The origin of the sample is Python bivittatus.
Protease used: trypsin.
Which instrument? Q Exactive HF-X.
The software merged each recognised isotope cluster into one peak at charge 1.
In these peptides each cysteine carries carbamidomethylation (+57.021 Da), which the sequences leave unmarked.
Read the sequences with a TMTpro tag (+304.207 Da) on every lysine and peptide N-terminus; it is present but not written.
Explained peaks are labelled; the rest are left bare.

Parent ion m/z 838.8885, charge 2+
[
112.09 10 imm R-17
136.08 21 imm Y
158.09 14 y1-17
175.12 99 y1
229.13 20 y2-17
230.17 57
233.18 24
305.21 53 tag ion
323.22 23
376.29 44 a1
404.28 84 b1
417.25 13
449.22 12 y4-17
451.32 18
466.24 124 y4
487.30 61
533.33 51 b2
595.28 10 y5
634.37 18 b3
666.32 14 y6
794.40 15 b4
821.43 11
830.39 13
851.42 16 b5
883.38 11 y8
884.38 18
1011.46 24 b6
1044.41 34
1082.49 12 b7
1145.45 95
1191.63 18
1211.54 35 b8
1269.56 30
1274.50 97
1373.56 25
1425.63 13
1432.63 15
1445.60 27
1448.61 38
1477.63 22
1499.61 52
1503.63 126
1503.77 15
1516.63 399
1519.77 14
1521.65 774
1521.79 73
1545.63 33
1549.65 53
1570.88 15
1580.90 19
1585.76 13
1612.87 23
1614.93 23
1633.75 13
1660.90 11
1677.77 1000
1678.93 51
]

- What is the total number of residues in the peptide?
  It contains 12 residues.

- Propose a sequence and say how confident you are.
  VETCGCAEGYAR (99%)

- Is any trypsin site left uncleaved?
  None were missed.